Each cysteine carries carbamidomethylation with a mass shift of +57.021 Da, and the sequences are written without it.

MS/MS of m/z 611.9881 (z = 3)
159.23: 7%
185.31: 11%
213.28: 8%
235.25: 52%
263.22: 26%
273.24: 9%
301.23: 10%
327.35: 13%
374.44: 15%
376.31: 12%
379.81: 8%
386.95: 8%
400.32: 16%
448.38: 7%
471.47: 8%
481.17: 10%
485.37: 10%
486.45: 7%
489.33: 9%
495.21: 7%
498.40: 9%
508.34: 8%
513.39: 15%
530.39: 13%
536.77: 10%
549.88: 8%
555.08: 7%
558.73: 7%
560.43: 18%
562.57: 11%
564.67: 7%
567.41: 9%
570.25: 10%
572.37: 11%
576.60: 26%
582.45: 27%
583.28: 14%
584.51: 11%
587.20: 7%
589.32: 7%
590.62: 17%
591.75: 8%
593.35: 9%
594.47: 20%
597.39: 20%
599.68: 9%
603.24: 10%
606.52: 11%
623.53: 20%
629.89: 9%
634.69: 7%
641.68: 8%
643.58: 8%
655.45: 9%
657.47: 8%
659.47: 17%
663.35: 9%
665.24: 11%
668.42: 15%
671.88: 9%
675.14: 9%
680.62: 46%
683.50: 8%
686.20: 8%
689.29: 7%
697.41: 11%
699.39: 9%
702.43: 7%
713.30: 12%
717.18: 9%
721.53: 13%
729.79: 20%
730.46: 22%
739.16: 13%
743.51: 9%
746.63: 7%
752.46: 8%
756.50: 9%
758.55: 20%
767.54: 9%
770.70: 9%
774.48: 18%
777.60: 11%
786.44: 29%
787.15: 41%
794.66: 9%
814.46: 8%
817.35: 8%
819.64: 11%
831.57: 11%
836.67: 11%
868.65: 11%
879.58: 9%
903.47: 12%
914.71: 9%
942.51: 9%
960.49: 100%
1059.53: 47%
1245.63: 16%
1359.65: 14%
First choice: YVLVNWVGEDVADARK [near certain, 99%]
Modifications: none
Molecular formula: C83H128N22O25
Backbone bonds with an ion: 12 of 15
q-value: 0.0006
Source protein: Drebrin isoform X1 (DBN1, A0ABM5FKS5)
Residues: 80-95
Species: Pogona vitticeps
Stretches of unproven order: Y1-V2, A14-K16
What each peak is: y3 374.44; y4 489.33; y5 560.43; y6 659.47; y7 774.48; y8 903.47; y9 960.49; y10 1059.53; y10^2+ 530.39; y11 1245.63; y11^2+ 623.53; y12 1359.65; y12^2+ 680.62; y14^2+ 786.44; b2 263.22; b3 376.31; b5 589.32; y4-H2O 471.47; y7-H2O 756.50; b5-NH3 572.37; a2 235.25; y9^2+ or y13-H2O^3+ 481.17; immonium W 159.23

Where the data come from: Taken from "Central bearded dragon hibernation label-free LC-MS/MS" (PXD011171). Organism(s): Pogona vitticeps. Peptides were produced with trypsin as the protease. Data acquired on Orbitrap Fusion Lumos. Expect fragment mass errors of up to 0.5 m/z.